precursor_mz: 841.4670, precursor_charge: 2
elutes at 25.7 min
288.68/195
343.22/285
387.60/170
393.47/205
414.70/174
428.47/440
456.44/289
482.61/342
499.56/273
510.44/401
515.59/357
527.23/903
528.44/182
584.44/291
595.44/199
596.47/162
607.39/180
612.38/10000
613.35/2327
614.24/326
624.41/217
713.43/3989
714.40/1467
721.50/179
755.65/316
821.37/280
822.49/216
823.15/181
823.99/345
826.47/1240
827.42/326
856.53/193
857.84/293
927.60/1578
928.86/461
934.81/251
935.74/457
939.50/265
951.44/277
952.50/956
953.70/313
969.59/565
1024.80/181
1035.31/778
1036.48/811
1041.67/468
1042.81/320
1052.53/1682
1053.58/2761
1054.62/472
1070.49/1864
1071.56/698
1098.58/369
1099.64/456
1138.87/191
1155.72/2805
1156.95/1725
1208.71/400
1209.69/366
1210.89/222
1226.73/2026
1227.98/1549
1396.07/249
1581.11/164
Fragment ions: 612.38 (y6) | 713.43 (y7 +T) | 826.47 (y8 +L) | 927.60 (y9 +T) | 1041.67 (y10 +N) | 1098.58 (y11 +G) | 1155.72 (y12 +G) | 1226.73 (y13 +A) | 343.22 (b3 +LDN) | 527.23 (b5 +IA) | 584.44 (b6 +G) | 856.53 (b9 +GNT) | 969.59 (b10 +L) | 1070.49 (b11 +T) | 1208.71 (y13-H2O) | 624.41 (b7-NH3) | 951.44 (b10-H2O) | 952.50 (b10-NH3) | 1052.53 (b11-H2O) | 1053.58 (b11-NH3) | 714.40 (y7 isotope) | 827.42 (y8 isotope) | 1042.81 (y10 isotope) | 1054.62 (b11-NH3 isotope) | 1071.56 (b11 isotope)
ID: LDNIAGGNTLTPGAVLR 99%
Modified residues: none
Formula: C72H124N22O24
Calculated monoisotopic mass: 1680.9159 Da
Precursor error: +2.1 ppm
Intensity explained: 69%
Cleavages seen: 9 of 16
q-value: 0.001
Taxon: Streptomyces lividans
Measured neutral mass: 1680.919 Da
Order not shown by the fragments: L1-N3, P12-R17

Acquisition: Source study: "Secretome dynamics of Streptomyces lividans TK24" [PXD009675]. Sample: Streptomyces lividans TK24. Sample details: strain: TK24; material: culture supernatant (secretome); medium: minimal medium; time: late-log exponential phase; method: in-solution digestion. Proteins were digested with trypsin. Fragmentation by CID. Fragments were measured at unit resolution, so match them within 0.5 m/z.